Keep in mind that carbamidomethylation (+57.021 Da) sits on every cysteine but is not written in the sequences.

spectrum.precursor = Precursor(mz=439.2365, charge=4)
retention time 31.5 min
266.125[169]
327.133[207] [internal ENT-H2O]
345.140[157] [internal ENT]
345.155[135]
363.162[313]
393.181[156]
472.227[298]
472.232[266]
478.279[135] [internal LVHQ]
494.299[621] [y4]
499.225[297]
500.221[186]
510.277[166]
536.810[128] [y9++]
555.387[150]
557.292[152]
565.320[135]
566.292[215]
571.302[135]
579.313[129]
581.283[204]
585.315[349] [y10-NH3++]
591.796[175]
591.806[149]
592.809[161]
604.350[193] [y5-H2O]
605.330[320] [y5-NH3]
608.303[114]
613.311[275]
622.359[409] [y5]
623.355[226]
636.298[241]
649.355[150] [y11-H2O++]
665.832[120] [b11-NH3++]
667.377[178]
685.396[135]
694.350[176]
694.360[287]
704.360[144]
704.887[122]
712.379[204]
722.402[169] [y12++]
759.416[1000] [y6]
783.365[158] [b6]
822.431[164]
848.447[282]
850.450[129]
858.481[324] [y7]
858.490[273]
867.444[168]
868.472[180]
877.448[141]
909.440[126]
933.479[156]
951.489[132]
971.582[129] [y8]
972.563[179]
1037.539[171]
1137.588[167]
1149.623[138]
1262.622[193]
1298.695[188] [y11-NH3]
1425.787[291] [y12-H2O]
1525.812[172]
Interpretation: FYKENTLVHQSFIK
Posterior probability: 0.99
Monoisotopic mass: 1752.9199 Da | Mass error: -1.7 ppm | Bonds covered: 7 of 13 | Protein: Elongation factor Ts (tsf, A0A3M7L7Q4) | Taxon: Chryseobacterium nematophagum | Precursor neutral mass: 1752.917 Da | Residues whose order the peaks leave open: F1-Y2, K3-N5, S11-K14

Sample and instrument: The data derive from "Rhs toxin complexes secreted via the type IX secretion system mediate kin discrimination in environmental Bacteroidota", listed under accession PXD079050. Sample origin: Chryseobacterium nematophagum. Digestion of the proteins employed trypsin. What were the spectra measured on? timsTOF HT.